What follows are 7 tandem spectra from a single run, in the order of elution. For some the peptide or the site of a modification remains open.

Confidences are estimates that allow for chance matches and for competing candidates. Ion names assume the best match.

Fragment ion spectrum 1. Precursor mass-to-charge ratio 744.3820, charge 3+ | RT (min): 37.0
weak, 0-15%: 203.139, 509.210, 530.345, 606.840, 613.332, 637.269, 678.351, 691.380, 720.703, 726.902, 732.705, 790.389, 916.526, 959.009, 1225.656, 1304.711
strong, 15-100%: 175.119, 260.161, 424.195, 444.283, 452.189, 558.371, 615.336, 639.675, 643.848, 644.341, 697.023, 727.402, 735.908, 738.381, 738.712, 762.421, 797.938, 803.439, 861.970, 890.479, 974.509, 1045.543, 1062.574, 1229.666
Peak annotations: -
Candidates: unidentified

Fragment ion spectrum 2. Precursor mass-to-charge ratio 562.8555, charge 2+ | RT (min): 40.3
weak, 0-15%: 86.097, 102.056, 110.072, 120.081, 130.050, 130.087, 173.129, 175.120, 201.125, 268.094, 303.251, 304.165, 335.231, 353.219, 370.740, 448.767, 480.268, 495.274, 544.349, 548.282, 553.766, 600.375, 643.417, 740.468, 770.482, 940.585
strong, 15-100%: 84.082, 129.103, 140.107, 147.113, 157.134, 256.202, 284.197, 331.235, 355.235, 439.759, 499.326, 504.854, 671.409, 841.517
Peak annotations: 147.113 [y1], 331.235 [y2], 499.326 [y4], 600.375 [y5], 671.409 [y6], 770.482 [y7], 841.517 [y8], 940.585 [y9], 284.197 [b2], 355.235 [b3], 129.103 [y1-H2O], 130.087 [y1-NH3], 353.219 [b7-H2O^2], 157.134 [a1], 256.202 [a2], 84.082 [imm. K-NH3]
Candidates:
  K[+56.0262]VAVATPAK[+56.0262]K (0.90)
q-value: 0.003
Protein match: Nucleolin (NCL, P19338)
Protein positions: 71-80
Species: Homo sapiens
Residues whose order the peaks leave open: P7-A8

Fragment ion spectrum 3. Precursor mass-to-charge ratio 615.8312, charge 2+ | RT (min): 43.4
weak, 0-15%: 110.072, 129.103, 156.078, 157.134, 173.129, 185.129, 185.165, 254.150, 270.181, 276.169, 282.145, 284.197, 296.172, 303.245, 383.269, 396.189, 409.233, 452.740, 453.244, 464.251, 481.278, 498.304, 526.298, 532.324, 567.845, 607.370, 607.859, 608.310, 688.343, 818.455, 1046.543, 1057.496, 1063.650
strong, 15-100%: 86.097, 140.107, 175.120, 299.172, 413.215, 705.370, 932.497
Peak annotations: 175.120 [y1], 276.169 [y2], 705.370 [y6], 818.455 [y7], 932.497 [y8], 1046.543 [y9], 299.172 [b2], 413.215 [b3], 526.298 [b4], 688.343 [y6-NH3], 282.145 [b2-NH3], 396.189 [b3-NH3], 157.134 [a1], 498.304 [a4], 86.097 [imm. L/I]
Candidates:
  K[+56.0262]NNIPANFTR (0.70)
  [+56.0262]-KNNIPANFTR (0.20)
Protein match: UAP56-interacting factor (FYTTD1, Q96QD9)
Protein positions: 166-175
Species: Homo sapiens

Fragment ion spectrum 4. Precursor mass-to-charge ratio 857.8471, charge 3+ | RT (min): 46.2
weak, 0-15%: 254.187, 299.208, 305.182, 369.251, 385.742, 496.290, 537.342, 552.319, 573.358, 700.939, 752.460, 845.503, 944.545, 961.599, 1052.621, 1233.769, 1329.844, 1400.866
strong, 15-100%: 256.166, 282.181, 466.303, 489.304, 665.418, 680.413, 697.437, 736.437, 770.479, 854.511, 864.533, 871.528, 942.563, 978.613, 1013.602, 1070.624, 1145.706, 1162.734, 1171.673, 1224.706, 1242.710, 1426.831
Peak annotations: -
Candidates: unknown

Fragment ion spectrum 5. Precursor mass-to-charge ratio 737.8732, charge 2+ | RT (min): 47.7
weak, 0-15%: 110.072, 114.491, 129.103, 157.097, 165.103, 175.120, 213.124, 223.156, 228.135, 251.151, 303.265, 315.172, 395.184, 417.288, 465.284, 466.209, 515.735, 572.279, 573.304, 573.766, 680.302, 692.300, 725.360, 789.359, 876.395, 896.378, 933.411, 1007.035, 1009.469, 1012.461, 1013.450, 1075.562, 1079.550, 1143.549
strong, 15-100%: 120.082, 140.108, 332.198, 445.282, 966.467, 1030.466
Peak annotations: 175.120 [y1], 466.209 [y4], 692.300 [y6], 789.359 [y7], 395.184 [y7^2], 876.395 [y8], 933.411 [y9], 1030.466 [y10], 515.735 [y10^2], 1143.549 [y11], 572.279 [y11^2], 332.198 [b2], 445.282 [b3], 725.360 [y7-CH4SO], 966.467 [y10-CH4SO], 1012.461 [y10-H2O], 315.172 [b2-NH3], 1079.550 [b10-NH3], 417.288 [a3], 120.082 [imm. F]
Candidates:
  FK[+56.0262]IPGSPPESM[+15.9949]GR (0.90)
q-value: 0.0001
Protein match: Rab GDP dissociation inhibitor beta (GDI2, P50395)
Protein positions: 56-68
Species: Homo sapiens
Residues whose order the peaks leave open: F1-K2, P8-E9, S10-G12

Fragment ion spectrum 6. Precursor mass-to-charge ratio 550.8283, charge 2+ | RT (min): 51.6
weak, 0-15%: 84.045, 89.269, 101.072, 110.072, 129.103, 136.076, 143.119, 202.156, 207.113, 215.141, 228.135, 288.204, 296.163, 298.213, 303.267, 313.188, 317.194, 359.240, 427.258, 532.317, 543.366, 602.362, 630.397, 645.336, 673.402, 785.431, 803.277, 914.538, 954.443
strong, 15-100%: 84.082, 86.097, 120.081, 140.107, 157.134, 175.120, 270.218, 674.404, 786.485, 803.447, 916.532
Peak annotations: 175.120 [y1], 288.204 [y2], 359.240 [y3], 543.366 [y4], 674.404 [y5], 803.447 [y6], 916.532 [y7], 298.213 [b2], 427.258 [b3], 785.431 [y6-H2O], 157.134 [a1], 270.218 [a2], 84.045 [imm. E-H2O], 86.097 [imm. L/I]
Candidates:
  K[+56.0262]LEMK[+56.0262]ALR (0.90)
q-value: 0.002
Protein match: FAST kinase domain-containing protein 2, mitochondrial (FASTKD2, Q9NYY8)
Protein positions: 328-335
Species: Homo sapiens
Residues whose order the peaks leave open: none

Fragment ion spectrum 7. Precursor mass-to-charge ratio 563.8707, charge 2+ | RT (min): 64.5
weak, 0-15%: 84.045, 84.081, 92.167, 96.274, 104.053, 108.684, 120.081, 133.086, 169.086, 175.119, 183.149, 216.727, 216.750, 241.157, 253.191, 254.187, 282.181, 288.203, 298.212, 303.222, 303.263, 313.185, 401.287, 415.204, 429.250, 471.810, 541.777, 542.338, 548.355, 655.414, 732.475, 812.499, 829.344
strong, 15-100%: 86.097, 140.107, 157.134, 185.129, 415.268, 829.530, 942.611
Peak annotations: 175.119 [y1], 288.203 [y2], 401.287 [y3], 548.355 [y4], 732.475 [y5], 829.530 [y6], 415.268 [y6^2], 942.611 [y7], 471.810 [y7^2], 185.129 [b2], 298.212 [b3], 812.499 [y6-NH3], 157.134 [a2], 254.187 [int PK[+56.0262]-CO], 282.181 [int PK[+56.0262]], 429.250 [int PK[+56.0262]F], 655.414 [int PK[+56.0262]FLL], 86.097 [imm. L/I], 120.081 [imm. F]
Candidates:
  ALLPK[+56.0262]FLLR (0.90)
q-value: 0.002
Protein match: Vacuolar protein sorting-associated protein 26C (VPS26C, O14972)
Protein positions: 171-179
Species: Homo sapiens
Residues whose order the peaks leave open: A1-L2

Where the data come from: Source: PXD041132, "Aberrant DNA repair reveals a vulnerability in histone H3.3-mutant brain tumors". Sample species: Homo sapiens. The study asks how pediatric glioma histone H3.3 mutations (K27M, G34R, G34V) affect histone modifications alongside aberrant DNA repair. U2OS cells expressing SNAP-tagged wild-type or mutant H3.3 were extracted, and histone bands were profiled for post-translational modifications by label-free LC-MS/MS, with solvent blanks included. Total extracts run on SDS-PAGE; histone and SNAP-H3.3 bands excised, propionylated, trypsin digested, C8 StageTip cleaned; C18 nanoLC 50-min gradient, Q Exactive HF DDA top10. Experimental condition: strain: U2OS; material: cells (histone gel bands from total extract). Digestion of the proteins employed trypsin. Fragmentation: HCD; instrument: Q Exactive HF.